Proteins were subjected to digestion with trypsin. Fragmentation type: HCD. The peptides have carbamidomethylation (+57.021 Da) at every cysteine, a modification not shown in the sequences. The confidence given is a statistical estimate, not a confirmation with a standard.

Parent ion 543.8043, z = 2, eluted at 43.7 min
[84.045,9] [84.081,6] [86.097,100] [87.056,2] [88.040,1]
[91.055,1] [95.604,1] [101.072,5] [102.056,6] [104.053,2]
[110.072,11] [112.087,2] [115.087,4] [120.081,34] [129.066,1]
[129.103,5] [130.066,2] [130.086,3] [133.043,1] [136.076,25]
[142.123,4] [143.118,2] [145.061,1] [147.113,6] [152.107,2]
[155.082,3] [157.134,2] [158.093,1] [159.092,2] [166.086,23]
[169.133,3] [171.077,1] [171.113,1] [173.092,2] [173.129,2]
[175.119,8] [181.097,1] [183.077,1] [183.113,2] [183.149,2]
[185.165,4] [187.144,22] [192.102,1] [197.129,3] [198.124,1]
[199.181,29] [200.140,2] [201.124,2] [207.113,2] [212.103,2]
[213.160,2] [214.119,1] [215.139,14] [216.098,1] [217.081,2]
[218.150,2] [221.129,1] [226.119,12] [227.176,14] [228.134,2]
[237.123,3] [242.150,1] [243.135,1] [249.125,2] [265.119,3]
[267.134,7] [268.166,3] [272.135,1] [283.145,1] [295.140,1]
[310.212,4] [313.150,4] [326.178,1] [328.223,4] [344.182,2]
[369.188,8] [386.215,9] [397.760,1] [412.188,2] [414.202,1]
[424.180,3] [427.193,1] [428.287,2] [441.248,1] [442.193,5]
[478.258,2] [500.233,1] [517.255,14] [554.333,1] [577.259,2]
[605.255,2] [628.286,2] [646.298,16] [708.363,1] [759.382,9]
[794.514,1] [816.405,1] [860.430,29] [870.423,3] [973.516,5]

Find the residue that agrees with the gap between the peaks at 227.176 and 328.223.
Gap 101.047: threonine (T), residue mass 101.048.

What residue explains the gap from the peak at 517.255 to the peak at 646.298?
A difference of 129.043 is observed; it matches glutamate (E), residue mass 129.043.

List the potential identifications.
{"ILTLEMPNR": "secure"}

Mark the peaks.
imm(L/I) at 86.097, a(2) at 199.181, y(7) at 860.430, int LT-CO at 187.144, y(5) at 646.298, y(4) at 517.255, b(2) at 227.176, int LT at 215.139, y(6) at 759.382, imm(E-H2O) at 84.045, y(3) at 386.215, y(1) at 175.119, y(3)-NH3 at 369.188, imm(E) at 102.056, y(8) at 973.516, b(3)-H2O at 310.212, b(3) at 328.223, int LT-H2O at 197.129, int TLE at 344.182, imm(N) at 87.056, y(5)-H2O at 628.286, int PN at 212.103, imm(M) at 104.053, y(8)-H2O 2+ at 478.258, imm(R-NH3) at 112.087, y(1)-NH3 at 158.093, int LE at 243.135, y(4)-NH3 at 500.233, y(2)-NH3 at 272.135